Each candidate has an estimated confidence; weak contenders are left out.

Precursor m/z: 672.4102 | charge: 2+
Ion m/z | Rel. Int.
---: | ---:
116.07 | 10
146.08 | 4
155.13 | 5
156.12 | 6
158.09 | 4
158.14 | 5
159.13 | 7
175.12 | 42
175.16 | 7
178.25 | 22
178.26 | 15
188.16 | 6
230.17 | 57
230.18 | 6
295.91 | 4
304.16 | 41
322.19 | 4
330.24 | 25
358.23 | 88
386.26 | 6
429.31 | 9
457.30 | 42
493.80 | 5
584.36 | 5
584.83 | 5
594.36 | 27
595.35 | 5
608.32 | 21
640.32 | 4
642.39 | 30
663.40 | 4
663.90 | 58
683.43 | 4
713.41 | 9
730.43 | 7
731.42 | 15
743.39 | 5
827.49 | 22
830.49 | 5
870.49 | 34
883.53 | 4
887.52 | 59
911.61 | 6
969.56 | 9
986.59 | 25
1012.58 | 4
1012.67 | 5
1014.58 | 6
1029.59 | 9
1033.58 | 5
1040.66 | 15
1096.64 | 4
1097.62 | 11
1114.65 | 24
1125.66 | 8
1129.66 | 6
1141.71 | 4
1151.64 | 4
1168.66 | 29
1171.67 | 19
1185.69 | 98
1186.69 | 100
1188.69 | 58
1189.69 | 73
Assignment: (+229.16)-QVPK(+229.16)EER
Estimated probability: 0.90
Modified residues: a TMT 6/10/11-plex tag on the N-terminus and a TMT 6/10/11-plex tag on K4
Backbone bonds with an ion: 5 of 6
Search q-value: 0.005
Protein: ATP-dependent RNA helicase CshA (Dhaf_3118, B8G080)
Location: 176-182
Organism: Desulfitobacterium hafniense
Observed mass: 1342.806 Da
Assignments: y1 = 175.12, y2 = 304.16, y5 = 887.52, y6 = 986.59, y6^2+ = 493.80, b1 = 358.23, b2 = 457.30, b4 = 911.61, b5 = 1040.66, y1-NH3 = 158.09, y5-NH3 = 870.49, y6-NH3 = 969.56, a1 = 330.24, a2 = 429.31, a5 = 1012.67, precursor-H2O^2+ = 663.40, precursor-NH3^2+ = 663.90, int PK(+229.16)E = 584.36, int VPK(+229.16)E = 683.43, int PK(+229.16)EE = 713.41, cleaved tag = 230.17

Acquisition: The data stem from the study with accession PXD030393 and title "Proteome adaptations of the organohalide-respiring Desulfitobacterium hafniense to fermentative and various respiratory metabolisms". Organism: Desulfitobacterium hafniense DCB-2. Recorded for this sample: strain: DCB-2; material: cells; extract: OFF-Gel peptide fraction; fraction: 07. Cleaved with trypsin. Acquisition: HCD on Orbitrap Fusion Lumos.